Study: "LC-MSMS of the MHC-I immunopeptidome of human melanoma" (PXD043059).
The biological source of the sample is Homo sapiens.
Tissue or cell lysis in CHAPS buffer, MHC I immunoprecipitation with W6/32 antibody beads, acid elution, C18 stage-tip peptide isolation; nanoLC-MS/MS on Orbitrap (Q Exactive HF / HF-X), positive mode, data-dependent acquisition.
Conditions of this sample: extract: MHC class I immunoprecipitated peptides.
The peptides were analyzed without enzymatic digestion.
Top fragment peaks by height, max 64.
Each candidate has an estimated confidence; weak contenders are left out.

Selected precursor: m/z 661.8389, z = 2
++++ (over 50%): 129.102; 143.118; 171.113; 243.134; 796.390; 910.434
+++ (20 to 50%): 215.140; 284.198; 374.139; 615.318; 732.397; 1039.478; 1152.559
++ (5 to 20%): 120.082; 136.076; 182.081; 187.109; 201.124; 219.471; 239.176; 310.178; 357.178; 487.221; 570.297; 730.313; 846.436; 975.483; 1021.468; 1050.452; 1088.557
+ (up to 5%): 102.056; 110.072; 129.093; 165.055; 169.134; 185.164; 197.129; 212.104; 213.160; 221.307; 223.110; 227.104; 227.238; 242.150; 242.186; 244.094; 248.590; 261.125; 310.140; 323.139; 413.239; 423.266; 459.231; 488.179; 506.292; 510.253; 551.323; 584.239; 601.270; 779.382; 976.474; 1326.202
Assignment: AVIENPEM(ox)LKY (prob. 99%)
Cleavages seen: 8 of 10; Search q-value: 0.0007; Source protein: Protein HIRA (HIRA, P54198); Protein positions: 394-404; Protein's organism: Homo sapiens
Ion assignments:
a2+	143.12
b2+	171.11
y6+	796.39
y7+	910.43
int(IE)	243.13
y8+	1039.48
y9+	1152.56
y6-CH4SO+	732.40
int(IE-CO)	215.14
int(PEM(ox))	374.14
int(PEM(ox)LK)	615.32
b3+	284.20
y2+	310.18
int(PEM(ox)L)	487.22
y7-CH4SO+	846.44
imm. Y	136.08
y8-CH4SO+	975.48
y4+	570.30
int(IEN)	357.18
y9-CH4SO+	1088.56
y1+	182.08
y8-H2O+	1021.47
int(EN)	244.09
int(VI)	213.16
int(NPEM(ox))	488.18
b4+	413.24
int(LK)	242.19
int(NP)	212.10
y3+	423.27
int(PE)	227.10
imm. E	102.06
b5-NH3+	510.25
int(M(ox)L)	261.13
int(VI-CO)	185.16